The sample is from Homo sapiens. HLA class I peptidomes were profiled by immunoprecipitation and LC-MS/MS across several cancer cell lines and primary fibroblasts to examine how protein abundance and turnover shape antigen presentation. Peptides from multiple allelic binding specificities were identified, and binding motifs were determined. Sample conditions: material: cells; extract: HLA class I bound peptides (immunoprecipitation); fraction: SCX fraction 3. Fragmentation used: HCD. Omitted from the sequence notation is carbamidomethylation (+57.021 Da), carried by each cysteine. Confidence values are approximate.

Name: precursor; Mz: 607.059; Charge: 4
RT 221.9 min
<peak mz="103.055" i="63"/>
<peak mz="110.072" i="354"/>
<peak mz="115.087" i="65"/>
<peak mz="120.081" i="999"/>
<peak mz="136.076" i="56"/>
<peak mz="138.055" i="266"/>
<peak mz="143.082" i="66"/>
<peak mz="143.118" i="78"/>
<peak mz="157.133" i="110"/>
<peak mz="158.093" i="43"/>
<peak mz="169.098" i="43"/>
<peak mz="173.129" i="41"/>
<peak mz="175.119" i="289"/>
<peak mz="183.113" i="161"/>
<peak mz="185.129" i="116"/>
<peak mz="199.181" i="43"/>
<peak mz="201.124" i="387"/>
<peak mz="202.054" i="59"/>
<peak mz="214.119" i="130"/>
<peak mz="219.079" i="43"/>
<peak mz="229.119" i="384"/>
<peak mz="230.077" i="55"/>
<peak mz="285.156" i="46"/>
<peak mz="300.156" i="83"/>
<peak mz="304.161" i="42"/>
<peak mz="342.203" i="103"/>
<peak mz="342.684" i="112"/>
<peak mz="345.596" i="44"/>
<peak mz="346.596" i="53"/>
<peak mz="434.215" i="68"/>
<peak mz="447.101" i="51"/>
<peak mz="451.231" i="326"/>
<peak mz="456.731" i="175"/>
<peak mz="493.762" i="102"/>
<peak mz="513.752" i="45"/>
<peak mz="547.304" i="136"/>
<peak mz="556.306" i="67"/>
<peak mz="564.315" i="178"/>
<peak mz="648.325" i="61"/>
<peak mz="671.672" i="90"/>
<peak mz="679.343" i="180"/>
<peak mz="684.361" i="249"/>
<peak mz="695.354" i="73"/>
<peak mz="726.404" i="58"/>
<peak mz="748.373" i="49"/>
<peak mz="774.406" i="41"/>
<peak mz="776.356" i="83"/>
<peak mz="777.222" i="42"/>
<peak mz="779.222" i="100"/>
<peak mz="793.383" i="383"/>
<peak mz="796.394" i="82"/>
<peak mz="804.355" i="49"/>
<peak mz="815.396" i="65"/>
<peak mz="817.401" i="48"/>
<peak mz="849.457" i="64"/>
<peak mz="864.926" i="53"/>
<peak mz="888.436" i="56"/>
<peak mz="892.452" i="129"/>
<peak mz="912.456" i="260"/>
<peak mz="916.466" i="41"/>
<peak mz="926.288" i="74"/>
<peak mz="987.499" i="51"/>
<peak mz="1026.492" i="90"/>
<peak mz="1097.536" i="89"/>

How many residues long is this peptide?
Residues: 22.

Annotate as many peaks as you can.
175.119 → y1
434.215 → y3
547.304 → y4
684.361 → y5
342.684 → y5²⁺
815.396 → y6
912.456 → y7
456.731 → y7²⁺
1026.492 → y8
513.752 → y8²⁺
1097.536 → y9
796.394 → y13²⁺
864.926 → y14²⁺
671.672 → y18³⁺
695.354 → y19³⁺
229.119 → b2
342.203 → b3
158.093 → y1-NH3
987.499 → b19-H2O²⁺
201.124 → a2
115.087 → internal AA-CO
143.082 → internal AA
157.133 → internal LA-CO
185.129 → internal LA
214.119 → internal AAA
285.156 → internal VAN
300.156 → internal DLA
110.072 → H immonium
120.081 → F immonium

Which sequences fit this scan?
LDLAAAAAHTFFVANPMHLQMR
Estimated confidence: high

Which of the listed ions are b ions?
b2 and b3.

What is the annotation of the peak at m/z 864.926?
The ion y14²⁺ gives the peak at m/z 864.926; it corresponds to the last 14 residues (HTFFVANPMHLQMR), charge 2+.

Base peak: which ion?
m/z 120.081 represents F immonium, namely the immonium ion of phenylalanine.

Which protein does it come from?
Prolyl 3-hydroxylase 3 (P3H3, Q8IVL6), residues 170 to 191.